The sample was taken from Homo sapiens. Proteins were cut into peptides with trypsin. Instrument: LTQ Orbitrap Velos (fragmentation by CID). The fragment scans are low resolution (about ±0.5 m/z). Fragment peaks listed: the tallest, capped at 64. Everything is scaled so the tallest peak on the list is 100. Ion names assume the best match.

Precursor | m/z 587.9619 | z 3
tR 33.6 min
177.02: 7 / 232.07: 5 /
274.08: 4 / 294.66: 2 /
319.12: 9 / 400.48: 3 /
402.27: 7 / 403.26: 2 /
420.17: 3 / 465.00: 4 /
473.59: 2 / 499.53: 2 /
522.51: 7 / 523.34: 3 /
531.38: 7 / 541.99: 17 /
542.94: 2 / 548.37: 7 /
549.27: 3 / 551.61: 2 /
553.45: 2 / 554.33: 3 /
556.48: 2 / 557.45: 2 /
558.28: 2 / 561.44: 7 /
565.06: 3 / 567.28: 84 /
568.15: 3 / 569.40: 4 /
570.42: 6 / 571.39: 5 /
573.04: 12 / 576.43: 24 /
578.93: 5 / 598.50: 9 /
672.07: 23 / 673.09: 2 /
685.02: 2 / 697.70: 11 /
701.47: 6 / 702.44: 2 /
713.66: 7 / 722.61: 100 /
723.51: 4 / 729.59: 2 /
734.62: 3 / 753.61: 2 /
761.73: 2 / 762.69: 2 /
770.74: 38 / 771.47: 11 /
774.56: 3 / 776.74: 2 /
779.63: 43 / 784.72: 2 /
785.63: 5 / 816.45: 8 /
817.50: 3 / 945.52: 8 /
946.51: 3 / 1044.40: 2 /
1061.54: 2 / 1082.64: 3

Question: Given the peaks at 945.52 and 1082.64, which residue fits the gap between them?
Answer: Here the gap is 137.12, a match for histidine (H) with its residue mass of 137.06.

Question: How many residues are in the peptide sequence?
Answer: Number of residues: 13.

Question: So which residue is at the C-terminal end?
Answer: Arginine, i.e. R.

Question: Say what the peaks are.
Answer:
  177.02 a(1)
  294.66 y(4)++
  319.12 b(2)
  402.27 y(3)
  403.26 y(3) isotope
  420.17 b(3)
  531.38 b(8)++
  541.99 y(8)++
  567.28 b(4)
  568.15 b(4) isotope
  570.42 y(4)-H2O
  598.50 y(9)++
  672.07 y(10)++ or b(10)-H2O++
  701.47 y(5)
  702.44 y(5) isotope
  722.61 y(11)++
  779.63 y(12)++
  816.45 y(6)
  945.52 y(7)
  1061.54 b(8)
  1082.64 y(8)

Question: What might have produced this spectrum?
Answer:
#1 [Carbamidomethyl]-FNTFIHEDIWNIR, probability 0.90

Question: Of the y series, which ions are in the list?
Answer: y3, y4, y5, y6, y7, y8, y9, y11 and y12.

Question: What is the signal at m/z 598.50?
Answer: Peak at m/z 598.50, assigned y(9)++: the last 9 residues (IHEDIWNIR), charge 2+.

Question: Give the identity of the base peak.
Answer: m/z 722.61 is y(11)++: the last 11 residues (TFIHEDIWNIR), charge 2+.